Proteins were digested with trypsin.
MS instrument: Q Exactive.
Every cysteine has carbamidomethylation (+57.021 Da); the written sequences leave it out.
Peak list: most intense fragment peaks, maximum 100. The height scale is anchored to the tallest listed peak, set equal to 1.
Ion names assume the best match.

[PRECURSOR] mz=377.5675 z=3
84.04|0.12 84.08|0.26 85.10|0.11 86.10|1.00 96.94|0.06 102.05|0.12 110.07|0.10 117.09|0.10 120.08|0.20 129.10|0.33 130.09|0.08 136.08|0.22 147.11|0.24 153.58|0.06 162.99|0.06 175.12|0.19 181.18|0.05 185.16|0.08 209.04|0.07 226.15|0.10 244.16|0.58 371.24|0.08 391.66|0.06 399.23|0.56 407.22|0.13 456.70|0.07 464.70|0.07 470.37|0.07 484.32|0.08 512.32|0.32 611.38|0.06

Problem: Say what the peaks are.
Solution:
147.11,y1 +K
244.16,y2 +P
407.22,y3 +Y
399.23,b3 +RIE
512.32,b4 +I
611.38,b5 +V
129.10,y1-H2O
130.09,y1-NH3
226.15,y2-H2O
371.24,a3
484.32,a4
84.04,Imm-E-H2O
84.08,Imm-K-NH3
86.10,Imm-L/I
102.05,Imm-E
136.08,Imm-Y

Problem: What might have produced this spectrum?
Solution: RIEIVLYPK - 99%